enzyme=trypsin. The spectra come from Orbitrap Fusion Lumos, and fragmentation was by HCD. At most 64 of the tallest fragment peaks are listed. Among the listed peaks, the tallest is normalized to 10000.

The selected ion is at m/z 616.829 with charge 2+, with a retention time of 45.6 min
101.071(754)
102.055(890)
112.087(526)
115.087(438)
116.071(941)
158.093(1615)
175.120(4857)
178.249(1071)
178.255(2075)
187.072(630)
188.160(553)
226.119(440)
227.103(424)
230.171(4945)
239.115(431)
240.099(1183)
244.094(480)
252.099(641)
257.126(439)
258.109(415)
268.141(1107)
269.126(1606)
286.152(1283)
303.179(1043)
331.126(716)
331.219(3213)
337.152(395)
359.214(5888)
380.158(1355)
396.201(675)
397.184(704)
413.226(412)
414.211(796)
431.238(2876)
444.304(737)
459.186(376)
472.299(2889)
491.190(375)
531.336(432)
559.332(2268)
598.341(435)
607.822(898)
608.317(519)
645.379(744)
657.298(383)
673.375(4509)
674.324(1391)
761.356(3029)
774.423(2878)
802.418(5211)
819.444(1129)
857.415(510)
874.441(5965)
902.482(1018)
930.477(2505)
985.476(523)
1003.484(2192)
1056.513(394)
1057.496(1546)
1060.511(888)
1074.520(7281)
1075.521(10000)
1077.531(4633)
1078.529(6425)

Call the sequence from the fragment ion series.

With a charge of 2+, the precursor at m/z 616.829 amounts to 1231.643 Da as a neutral molecule.

y series from the C-terminal end, starting value H2O + H+ (19.018):
y1 175.120: +156.102 = R
y2 303.179: +128.059 = Q
y3 431.238: +128.059 = Q
y? 674.324: +243.086 = a gap that could be D + Q, or E + N, or G + W
y? 761.356: +87.032 = S
y? 874.441: +113.085 = L/I
Last y ion to whole peptide (MH+): 358.21 = E with the terminal +229.16

From a start of one proton (1.007), the b ions read from the N-terminal end:
b1 359.214: +358.207 = E with the terminal +229.16
b2 472.299: +113.085 = L/I
b3 559.332: +87.033 = S
b? 673.375: +114.043 = possibly N, or G + G
b? 802.418: +129.043 = E
b? 930.477: +128.059 = Q
Beyond the last b ion, up to the whole peptide (MH+, less water): 284.16 = a gap that could be Q + R

Partial sequence: [TMT6plex]-ELS[114.043 Da]EQQR. I and L are not distinguished.

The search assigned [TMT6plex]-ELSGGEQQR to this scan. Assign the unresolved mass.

- GG: calculated 114.043, observed 114.043
Its calculated mass is 1231.636 Da, and the precursor gives 1231.643.

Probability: 0.99
Fragment assignments:
* 101.071 = imm Q
* 102.055 = imm E
* 112.087 = imm R-NH3
* 158.093 = y1-NH3
* 175.120 = y1
* 187.072 = GE internal
* 230.171 = tag ion
* 240.099 = EQ-H2O internal
* 244.094 = GGE internal
* 257.126 = QQ internal
* 258.109 = EQ internal
* 286.152 = y2-NH3
* 303.179 = y2
* 331.126 = SGGE internal
* 331.219 = a1
* 359.214 = b1
* 413.226 = y3-H2O
* 414.211 = y3-NH3
* 431.238 = y3
* 444.304 = a2
* 472.299 = b2
* 531.336 = a3
* 559.332 = b3
* 598.341 = b4-H2O
* 607.822 = parent-H2O^2+
* 608.317 = parent-NH3^2+
* 645.379 = a5
* 657.298 = y6-NH3
* 673.375 = b5
* 674.324 = y6
* 761.356 = y7
* 774.423 = a6
* 802.418 = b6
* 857.415 = y8-NH3
* 874.441 = y8
* 902.482 = a7
* 930.477 = b7